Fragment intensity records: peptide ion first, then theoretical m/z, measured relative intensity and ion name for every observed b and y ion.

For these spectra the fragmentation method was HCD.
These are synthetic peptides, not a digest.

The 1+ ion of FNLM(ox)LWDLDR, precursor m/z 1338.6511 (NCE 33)
175.12	925 y1
262.12	211 b2
290.15	57 y2
375.20	160 b3
403.23	1000 y3
518.26	114 y4
522.24	67 b4
704.34	88 y5
817.42	103 y6
1191.58	54 y9

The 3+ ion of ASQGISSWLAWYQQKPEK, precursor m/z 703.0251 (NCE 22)
159.08	86 b2
287.14	16 b3
344.16	68 b4
373.21	32 y3
457.24	55 b5
553.79	28 y8++
589.30	34 y9++
645.85	26 y10++
738.89	65 y11++
782.40	114 y12++
825.92	485 y13++
882.46	160 y14++
910.97	1000 y15++
920.48	13 y7
975.00	251 y16++
1018.52	29 y17++
1177.60	11 y9
1290.68	10 y10

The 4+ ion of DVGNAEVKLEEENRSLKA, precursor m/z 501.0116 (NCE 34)
215.10	789 b2
218.15	540 y2
272.12	48 b3
331.23	78 y3
344.71	182 y6++
409.23	68 y7++
418.27	33 y4
439.58	42 y11+++
472.60	145 y12+++
473.75	125 y8++
515.61	117 y13+++
538.27	182 y9++
539.29	459 y14+++
577.31	219 y15+++
594.81	404 y10++
596.31	1000 y16+++
629.34	130 y17+++
658.86	600 y11++
688.41	110 y6
708.40	461 y12++
772.92	333 y13++
808.44	386 y14++
813.41	135 b8
817.45	96 y7
946.50	104 y8
1075.54	139 y9
1188.62	106 y10

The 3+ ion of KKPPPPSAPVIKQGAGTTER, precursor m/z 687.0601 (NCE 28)
129.10	316 b2++
175.12	29 y1
257.20	196 b2
354.25	31 b3
410.20	28 y8++
450.77	17 b9++
474.25	68 y9++
500.30	12 b10++
530.79	36 y10++
556.84	65 b11++
563.28	45 y5
620.89	25 b12++
628.85	26 y12++
634.32	24 y6
684.92	26 b13++
691.34	175 y7
756.41	47 y15++
804.94	415 y16++
819.40	169 y8
853.47	313 y17++
901.99	1000 y18++
947.49	46 y9
966.04	21 y19++
1112.68	29 b11

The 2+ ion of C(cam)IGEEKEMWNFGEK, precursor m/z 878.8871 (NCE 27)
147.11	244 y1
274.12	809 b2
460.19	204 b4
480.25	771 y4
594.29	274 y5
742.33	1000 y12++
780.37	305 y6
911.41	582 y7
977.41	208 b8
1040.45	793 y8
1168.55	701 y9
1297.59	283 y10
1483.65	794 y12

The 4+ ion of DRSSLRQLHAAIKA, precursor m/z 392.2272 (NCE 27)
218.15	394 y2
331.23	185 y3
358.20	58 b6++
365.20	777 b9+++
388.88	414 b10+++
402.27	230 y4
412.56	601 b11+++
422.23	284 b7++
450.25	88 b12+++
473.31	214 y5
478.77	1000 b8++
547.30	719 b9++
582.82	182 b10++
618.33	940 b11++
674.88	354 b12++

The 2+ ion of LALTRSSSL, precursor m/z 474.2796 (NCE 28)
132.10	77 y1
185.13	493 b2
219.13	81 y2
278.18	1 b5++
298.21	32 b3
306.17	5 y3
321.70	2 b6++
365.22	6 b7++
382.22	110 y7++
393.20	4 y4
399.26	10 b4
408.73	25 b8++
417.74	11 y8++
549.30	69 y5
555.36	23 b5
642.39	13 b6
650.35	424 y6
729.43	68 b7
763.43	1000 y7
816.46	117 b8
834.47	455 y8

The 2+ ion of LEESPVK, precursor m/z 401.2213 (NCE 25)
147.11	76 y1
243.13	380 b2
246.18	11 y2
343.23	152 y3
344.68	5 y6++
372.18	23 b3
430.27	169 y4
459.21	17 b4
556.26	14 b5
559.31	1000 y5
655.33	12 b6
688.35	903 y6

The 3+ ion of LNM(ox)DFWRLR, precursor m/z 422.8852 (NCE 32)
175.12	223 y1
222.66	18 y3++
228.13	57 b2
288.20	79 y2
315.70	80 y4++
389.23	1000 y5++
444.30	21 y3
446.74	258 y6++
520.26	247 y7++
577.28	576 y8++
630.38	25 y4
777.45	21 y5
892.48	17 y6
979.45	7 b7

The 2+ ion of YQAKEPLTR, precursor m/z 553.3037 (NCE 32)
175.12	244 y1
276.17	58 y2
292.13	449 b2
363.17	89 b3
372.22	76 y6++
407.74	81 y7++
471.77	57 y8++
486.30	589 y4
491.26	40 b4
615.35	339 y5
620.30	50 b5
743.44	301 y6
814.48	1000 y7
942.54	41 y8

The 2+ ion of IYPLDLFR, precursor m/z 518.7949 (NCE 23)
175.12	2 y1
277.15	231 b2
322.19	1 y2
374.21	2 b3
380.72	1000 y6++
435.27	8 y3
462.25	70 y7++
550.30	29 y4
663.38	21 y5
715.40	1 b6
760.44	682 y6
923.50	12 y7

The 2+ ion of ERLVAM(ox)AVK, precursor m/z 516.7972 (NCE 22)
147.11	442 y1
246.18	85 y2
286.15	50 b2
358.69	141 b6++
394.21	345 b7++
443.74	74 b8++
452.28	1000 y8++
464.25	56 y4
498.30	71 b4
535.29	68 y5
716.38	133 b6
747.44	68 y7
787.41	393 b7
886.48	686 b8